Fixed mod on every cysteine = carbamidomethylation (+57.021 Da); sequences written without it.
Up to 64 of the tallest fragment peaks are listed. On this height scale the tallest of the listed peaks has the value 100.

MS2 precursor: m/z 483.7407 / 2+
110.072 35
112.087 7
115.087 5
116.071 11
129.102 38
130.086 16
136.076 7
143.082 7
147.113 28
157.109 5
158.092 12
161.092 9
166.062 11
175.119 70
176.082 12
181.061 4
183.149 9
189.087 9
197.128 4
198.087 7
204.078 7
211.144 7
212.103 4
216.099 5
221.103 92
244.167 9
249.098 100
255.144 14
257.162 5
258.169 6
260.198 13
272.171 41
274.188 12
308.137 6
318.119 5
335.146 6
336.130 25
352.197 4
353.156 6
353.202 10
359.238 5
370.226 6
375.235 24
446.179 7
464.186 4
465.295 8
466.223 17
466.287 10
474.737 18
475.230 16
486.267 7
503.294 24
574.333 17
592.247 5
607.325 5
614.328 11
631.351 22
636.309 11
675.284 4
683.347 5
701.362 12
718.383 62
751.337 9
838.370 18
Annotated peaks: 175.12 y1 +R, 274.19 y2 +V, 375.24 y3 +T, 503.29 y4 +Q, 631.35 y5 +Q, 718.38 y6 +S, 249.10 b2 +[-17.0265]-QH, 336.13 b3 +S, 464.19 b4 +Q, 592.25 b5 +Q, 157.11 y1-H2O, 158.09 y1-NH3, 257.16 y2-NH3, 486.27 y4-NH3, 614.33 y5-NH3, 701.36 y6-NH3, 318.12 b3-H2O, 446.18 b4-H2O, 675.28 b6-H2O, 221.10 a2, 308.14 a3, 474.74 parent-H2O++, 475.23 parent-NH3++, 198.09 SQ-H2O internal, 216.10 SQ internal, 335.15 HSQ-H2O internal, 353.16 HSQ internal, 110.07 imm. H, 112.09 imm. R-NH3
Possible identities:
- [-17.0265]-QHSQQTVR [0.99]
PTMs: cyclisation to pyroglutamate on the N-terminus; Theoretical neutral mass: 965.4679 Da; Cleavages seen: 6 of 7; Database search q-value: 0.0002; Species: Chlamydomonas reinhardtii

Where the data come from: Biological source: Chlamydomonas reinhardtii. Conditions of this sample: strain: 21gr (CC-1690, mt+); genotype: wild type; material: cilia. The digesting enzyme was trypsin. Tandem mass spectra were obtained on Q Exactive HF by means of HCD fragmentation.